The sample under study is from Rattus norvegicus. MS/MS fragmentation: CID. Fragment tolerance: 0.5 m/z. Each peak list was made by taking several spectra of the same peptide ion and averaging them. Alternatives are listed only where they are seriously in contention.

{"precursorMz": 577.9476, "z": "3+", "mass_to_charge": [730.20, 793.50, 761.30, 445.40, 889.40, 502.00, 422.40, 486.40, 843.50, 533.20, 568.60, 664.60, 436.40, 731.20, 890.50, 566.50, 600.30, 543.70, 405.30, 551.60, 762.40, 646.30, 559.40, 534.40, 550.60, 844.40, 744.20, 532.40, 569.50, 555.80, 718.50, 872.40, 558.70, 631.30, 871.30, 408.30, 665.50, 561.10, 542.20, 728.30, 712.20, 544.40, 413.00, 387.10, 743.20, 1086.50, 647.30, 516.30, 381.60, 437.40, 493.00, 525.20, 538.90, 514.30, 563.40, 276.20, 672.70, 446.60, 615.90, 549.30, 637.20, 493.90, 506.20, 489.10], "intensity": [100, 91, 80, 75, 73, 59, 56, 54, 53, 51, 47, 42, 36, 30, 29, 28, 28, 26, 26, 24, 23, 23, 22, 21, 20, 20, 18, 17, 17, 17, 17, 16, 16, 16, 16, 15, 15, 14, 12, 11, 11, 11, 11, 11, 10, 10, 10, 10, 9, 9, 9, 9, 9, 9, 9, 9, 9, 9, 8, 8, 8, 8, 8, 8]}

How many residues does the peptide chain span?
A total of 14 residues.

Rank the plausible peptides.
DKEEEVIQDIQEEK (prob. 99%)

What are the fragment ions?
y2 +EK at 276.20, y3 +E at 405.30, y4 +Q at 533.20, y5 +I at 646.30, y6 +D at 761.30, y7 +Q at 889.40, y7++ at 445.40, y9++ +VI at 551.60, y10++ +E at 615.90, b5 at 631.30, b6 +V at 730.20, b7 +I at 843.50, b7++ at 422.40, b8++ +Q at 486.40, b9 +D at 1086.50, b9++ at 543.70, b10++ +I at 600.30, b11++ +Q at 664.60, b13++ +EE at 793.50, y3-H2O at 387.10, b6-H2O at 712.20, y8++ or b4 at 502.00, y5 iso1 at 647.30, b6 iso1 at 731.20, y6 iso1 at 762.40, b7 iso1 at 844.40, y7 iso1 at 890.50

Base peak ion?
m/z 730.20, ion b6, the first 6 residues (DKEEEV), charge 1+.

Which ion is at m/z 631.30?
m/z 631.30 is b5: the first 5 residues (DKEEE), charge 1+.

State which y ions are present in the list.
y2, y3, y4, y5, y6, y7, y9 and y10.

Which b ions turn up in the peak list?
b5, b6, b7, b8, b9, b10, b11 and b13.